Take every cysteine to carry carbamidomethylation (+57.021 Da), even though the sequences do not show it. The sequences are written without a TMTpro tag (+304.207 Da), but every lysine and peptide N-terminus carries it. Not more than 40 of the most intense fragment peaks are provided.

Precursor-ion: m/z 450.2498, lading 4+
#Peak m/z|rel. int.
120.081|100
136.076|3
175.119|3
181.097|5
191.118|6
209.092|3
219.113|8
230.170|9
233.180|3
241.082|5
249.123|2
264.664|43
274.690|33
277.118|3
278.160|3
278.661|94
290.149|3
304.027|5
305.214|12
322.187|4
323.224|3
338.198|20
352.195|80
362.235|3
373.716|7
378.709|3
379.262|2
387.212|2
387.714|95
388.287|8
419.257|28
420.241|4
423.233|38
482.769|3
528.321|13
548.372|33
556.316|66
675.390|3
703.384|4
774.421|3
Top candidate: GGHFAAFEEPK [0.99]
Monoisotopic mass: 1796.9707 Da | Cleavages seen: 7 of 10 | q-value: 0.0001 | Taxon: Rattus norvegicus | Neutral mass: 1796.970 Da | Residues the ladder does not order: F7-E9, P10-K11
Peak labels:
- 548.372: y(2)
- 274.690: y(2)²⁺
- 362.235: b(1)
- 419.257: b(2)
- 556.316: b(3)
- 278.661: b(3)²⁺
- 703.384: b(4)
- 352.195: b(4)²⁺
- 774.421: b(5)
- 387.714: b(5)²⁺
- 423.233: b(6)²⁺
- 378.709: b(5)-H2O²⁺
- 528.321: a(3)
- 675.390: a(4)
- 191.118: int. FA-CO
- 219.113: int. FA
- 249.123: int. FE-CO
- 277.118: int. FE
- 290.149: int. FAA
- 120.081: imm F
- 305.214: whole tag

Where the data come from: Derived from Rattus norvegicus. The sample: strain: Wistar (RjHan:WI), male; material: liver; fraction: 2. Digestion was done with trypsin. Which instrument and fragmentation? Q Exactive HF and HCD.